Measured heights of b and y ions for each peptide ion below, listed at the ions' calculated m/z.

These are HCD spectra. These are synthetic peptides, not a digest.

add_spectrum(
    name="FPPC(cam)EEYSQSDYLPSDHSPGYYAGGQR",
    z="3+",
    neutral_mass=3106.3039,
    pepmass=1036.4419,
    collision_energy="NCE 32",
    m_z=np.array([175.1190, 245.1284, 303.1775, 417.2205, 488.2576, 596.7783, 631.2545, 651.3209, 654.2918, 746.3342, 802.8762, 814.3842, 871.4057, 884.4079, 923.3604, 968.4584, 985.4374, 1049.4667, 1055.4905, 1092.9827, 1192.5494, 1239.0356, 1340.5100, 1491.6611, 1767.8085]),
    i=np.array([17, 22, 3, 8, 11, 6, 4, 14, 4, 42, 6, 4, 7, 4, 5, 100, 5, 5, 43, 4, 31, 3, 7, 66, 5]),
    label=["y1", "b2", "y2", "y4", "y5", "y11++", "b5", "y6", "y12++", "y14++", "y15++", "y7", "y8", "y16++", "b7", "y9", "y18++", "y19++", "y10", "y20++", "y11", "y22++", "b11", "y14", "y16"]
)

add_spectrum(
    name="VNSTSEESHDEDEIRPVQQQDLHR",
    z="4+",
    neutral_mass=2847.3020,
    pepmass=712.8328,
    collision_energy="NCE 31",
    m_z=np.array([175.1190, 214.1186, 301.1506, 425.2619, 540.2889, 672.3278, 695.3891, 701.3385, 744.3527, 759.9104, 787.3669, 816.3776, 850.0601, 879.0708, 881.9452, 917.0851, 939.4587, 1007.9881, 1051.5042, 1116.0254, 1180.5468]),
    i=np.array([18, 39, 6, 17, 5, 11, 15, 17, 14, 14, 20, 71, 39, 100, 14, 59, 26, 15, 22, 9, 11]),
    label=["y1", "b2", "b3", "y3", "y4", "y16+++", "y11++", "y17+++", "y18+++", "y12++", "y19+++", "y20+++", "y21+++", "y22+++", "y14++", "y23+++", "y15++", "y16++", "y17++", "y18++", "y19++"]
)

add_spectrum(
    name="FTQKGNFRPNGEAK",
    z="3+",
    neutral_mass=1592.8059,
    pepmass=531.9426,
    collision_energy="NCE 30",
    m_z=np.array([147.1128, 218.1499, 249.1234, 377.1819, 404.2140, 459.7432, 490.2591, 516.7647, 545.2755, 609.3229, 615.3097, 624.3176, 673.3522, 676.3413, 688.8389, 723.8760, 724.3575, 918.4792, 1089.5436]),
    i=np.array([36, 73, 24, 4, 2, 4, 4, 7, 90, 100, 25, 9, 75, 3, 69, 41, 54, 2, 11]),
    label=["y1", "y2", "b2", "b3", "y4", "y8++", "b8++", "y9++", "y10++", "y11++", "y6", "b11++", "y12++", "b6", "b12++", "y13++", "b13++", "y8", "y10"]
)

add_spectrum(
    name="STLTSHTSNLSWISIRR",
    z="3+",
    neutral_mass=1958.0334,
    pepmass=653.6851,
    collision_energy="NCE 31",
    m_z=np.array([175.1190, 189.0870, 302.1711, 403.2187, 531.3362, 572.8329, 616.3489, 666.8727, 728.3574, 735.4022, 778.9182, 829.4421, 885.9841]),
    i=np.array([63, 34, 6, 9, 8, 8, 24, 81, 5, 91, 88, 100, 42]),
    label=["y1", "b2", "b3", "b4", "y4", "y9++", "y10++", "y11++", "b7", "y12++", "y13++", "y14++", "y15++"]
)

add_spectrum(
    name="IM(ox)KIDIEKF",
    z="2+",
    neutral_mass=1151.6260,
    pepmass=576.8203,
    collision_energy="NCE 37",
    m_z=np.array([166.0863, 261.1267, 294.1812, 389.2217, 423.2238, 446.7606, 502.3058, 520.2783, 536.3079, 617.3327, 651.3348, 764.4189, 859.4594, 892.5139, 1039.5492]),
    i=np.array([94, 37, 100, 37, 28, 15, 18, 16, 28, 53, 31, 42, 11, 65, 10]),
    label=["y1", "b2", "y2", "b3", "y3", "y7++", "b4", "y8++", "y4", "b5", "y5", "y6", "b7", "y7", "y8"]
)

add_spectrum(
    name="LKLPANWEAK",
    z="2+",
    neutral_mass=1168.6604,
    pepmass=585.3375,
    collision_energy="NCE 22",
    m_z=np.array([147.1128, 218.1499, 242.1863, 347.1925, 355.2704, 408.2060, 452.3231, 464.7480, 512.2847, 523.3602, 528.7955, 533.2719, 637.4032, 647.3148, 718.3519, 815.4046, 823.4825, 928.4887, 952.5251, 1023.5622]),
    i=np.array([2, 6, 58, 1, 42, 2, 1, 8, 1, 1, 11, 1, 1, 1, 2, 100, 1, 56, 4, 1]),
    label=["y1", "y2", "b2", "y3", "b3", "y7++", "b4", "y8++", "b9++", "b5", "y9++", "y4", "b6", "y5", "y6", "y7", "b7", "y8", "b8", "b9"]
)

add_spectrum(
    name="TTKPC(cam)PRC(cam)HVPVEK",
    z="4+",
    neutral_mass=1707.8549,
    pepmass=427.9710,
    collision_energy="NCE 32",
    m_z=np.array([147.1128, 203.1026, 236.6419, 276.1554, 375.2238, 380.1797, 413.2025, 460.2288, 472.2766, 501.2364, 502.9271, 569.7659, 619.3000, 641.3132, 689.8395]),
    i=np.array([25, 8, 42, 36, 22, 11, 4, 11, 100, 7, 4, 74, 12, 7, 20]),
    label=["y1", "b2", "y4++", "y2", "y3", "b9+++", "b10+++", "y11+++", "y4", "b8++", "y12+++", "b9++", "b10++", "y10++", "y11++"]
)

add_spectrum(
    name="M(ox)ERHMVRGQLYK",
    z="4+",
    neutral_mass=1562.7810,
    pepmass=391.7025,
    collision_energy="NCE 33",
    m_z=np.array([147.1128, 277.0853, 285.6263, 310.1761, 319.4900, 332.1883, 338.4971, 351.1465, 377.8746, 381.1833, 382.7243, 423.2602, 429.9083, 432.2585, 433.1864, 472.9225, 478.7313, 497.7787, 507.2420, 551.3188, 566.3082, 570.2453, 571.2713, 608.3402, 627.8134, 709.3450, 863.5098]),
    i=np.array([85, 2, 7, 48, 2, 5, 3, 3, 15, 30, 9, 9, 23, 54, 10, 27, 5, 59, 19, 11, 9, 21, 100, 5, 22, 5, 2]),
    label=["y1", "b2", "b4++", "y2", "b7+++", "y8+++", "b8+++", "b5++", "y9+++", "b9+++", "y6++", "y3", "y10+++", "y7++", "b3", "y11+++", "b7++", "y8++", "b8++", "y4", "y9++", "b4", "b9++", "y5", "b10++", "b11++", "y7"]
)

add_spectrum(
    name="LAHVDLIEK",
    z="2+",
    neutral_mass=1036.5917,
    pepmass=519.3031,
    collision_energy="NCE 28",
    m_z=np.array([147.1128, 185.1284, 276.1554, 309.1789, 322.1874, 325.1870, 381.7291, 389.2395, 421.2558, 427.2425, 446.2504, 462.7611, 502.3235, 536.2827, 617.3505, 649.3668, 716.4189, 762.4509, 853.4778, 891.4935, 924.5149]),
    i=np.array([12, 4, 9, 1, 17, 1, 1, 2, 4, 100, 1, 29, 4, 5, 8, 8, 14, 4, 7, 3, 2]),
    label=["y1", "b2", "y2", "y5++", "b3", "b6++", "b7++", "y3", "b4", "y7++", "b8++", "y8++", "y4", "b5", "y5", "b6", "y6", "b7", "y7", "b8", "y8"]
)

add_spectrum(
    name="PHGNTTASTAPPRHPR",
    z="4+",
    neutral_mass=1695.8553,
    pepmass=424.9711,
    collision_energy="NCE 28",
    m_z=np.array([175.1190, 235.1190, 272.1717, 304.6430, 380.2223, 406.1833, 409.2306, 415.7408, 466.2647, 507.2310, 509.7807, 545.2993, 595.8231, 608.2787]),
    i=np.array([4, 6, 5, 2, 23, 6, 3, 20, 25, 7, 100, 89, 8, 5]),
    label=["y1", "b2", "y2", "b6++", "y6++", "b4", "y3", "y7++", "y8++", "b5", "y9++", "y10++", "y11++", "b6"]
)